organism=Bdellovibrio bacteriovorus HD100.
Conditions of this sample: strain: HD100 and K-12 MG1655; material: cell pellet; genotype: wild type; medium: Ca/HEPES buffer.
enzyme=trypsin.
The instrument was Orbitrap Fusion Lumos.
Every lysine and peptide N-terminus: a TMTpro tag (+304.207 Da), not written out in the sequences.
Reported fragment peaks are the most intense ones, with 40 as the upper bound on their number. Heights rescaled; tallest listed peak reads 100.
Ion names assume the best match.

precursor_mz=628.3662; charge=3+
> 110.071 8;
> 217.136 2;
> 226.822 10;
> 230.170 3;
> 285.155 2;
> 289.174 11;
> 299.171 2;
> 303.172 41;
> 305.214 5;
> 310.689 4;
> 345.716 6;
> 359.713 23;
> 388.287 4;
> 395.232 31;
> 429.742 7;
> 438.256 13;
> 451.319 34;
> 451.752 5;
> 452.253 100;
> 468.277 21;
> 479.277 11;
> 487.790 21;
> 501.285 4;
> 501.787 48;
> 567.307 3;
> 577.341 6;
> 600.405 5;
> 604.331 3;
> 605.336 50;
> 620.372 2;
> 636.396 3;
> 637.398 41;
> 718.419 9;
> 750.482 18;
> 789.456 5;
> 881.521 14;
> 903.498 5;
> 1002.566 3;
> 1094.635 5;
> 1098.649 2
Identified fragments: [(451.319, "y1"), (637.398, "y2"), (750.482, "y3"), (881.521, "y4"), (1094.635, "y6"), (468.277, "b1"), (605.336, "b2"), (303.172, "b2++"), (718.419, "b3"), (359.713, "b3++"), (789.456, "b4"), (395.232, "b4++"), (903.498, "b5"), (452.253, "b5++"), (1002.566, "b6"), (501.787, "b6++"), (567.307, "b7++"), (620.372, "y2-NH3"), (310.689, "y2-NH3++"), (577.341, "a2"), (285.155, "internal ANV"), (299.171, "internal IAN"), (110.071, "imm H"), (305.214, "cleaved tag")]
Peptide: YHIANVMLWK - moderate; YHIANVMIWK - very low
The I/L forms fit the peaks equally well.
Neutral mass: 1882.077 Da